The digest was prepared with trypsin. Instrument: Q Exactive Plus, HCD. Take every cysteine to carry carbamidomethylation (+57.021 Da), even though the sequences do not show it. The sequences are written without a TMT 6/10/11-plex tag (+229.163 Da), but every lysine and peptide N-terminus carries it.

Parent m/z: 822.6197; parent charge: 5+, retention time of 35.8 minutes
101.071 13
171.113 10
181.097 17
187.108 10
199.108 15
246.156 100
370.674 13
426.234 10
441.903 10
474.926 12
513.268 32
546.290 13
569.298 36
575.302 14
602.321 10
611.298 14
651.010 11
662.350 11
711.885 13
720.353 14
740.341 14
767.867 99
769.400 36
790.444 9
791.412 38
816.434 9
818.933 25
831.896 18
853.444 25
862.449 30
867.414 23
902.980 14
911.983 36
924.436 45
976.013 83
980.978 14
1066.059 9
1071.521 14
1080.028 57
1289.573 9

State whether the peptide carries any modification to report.
No.

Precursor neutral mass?
Neutral mass = 5 × (m/z − 1.00728) = 4108.062 Da.

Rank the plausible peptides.
HEDEPEKVDVSVQPTINAQPTVVFGCRPCDAR, probability 99%

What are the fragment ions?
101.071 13 immonium Q
171.113 10 PT-CO internal
181.097 17 y(3)++
187.108 10 VS internal
199.108 15 PT internal
246.156 100 y(2)
370.674 13 b(4)++
426.234 10 VQPT internal
441.903 10 b(7)+++
474.926 12 b(8)+++
513.268 32 b(9)+++
546.290 13 b(10)+++
569.298 36 n/a
575.302 14 b(11)+++
602.321 10 n/a
611.298 14 b(3)
651.010 11 b(13)+++
662.350 11 b(7)++
711.885 13 b(8)++
720.353 14 y(19)+++
740.341 14 b(4)
767.867 99 y(13)++
769.400 36 b(9)++
790.444 9 n/a
791.412 38 n/a
816.434 9 b(18)+++
818.933 25 b(10)++
831.896 18 y(14)++
853.444 25 b(11)-H2O++
862.449 30 b(11)++
867.414 23 y(15)++
902.980 14 b(12)-H2O++
911.983 36 b(12)++
924.436 45 y(16)++
976.013 83 b(13)++
980.978 14 y(17)++
1066.059 9 b(15)-H2O++
1071.521 14 y(19)-NH3++
1080.028 57 y(19)++
1289.573 9 n/a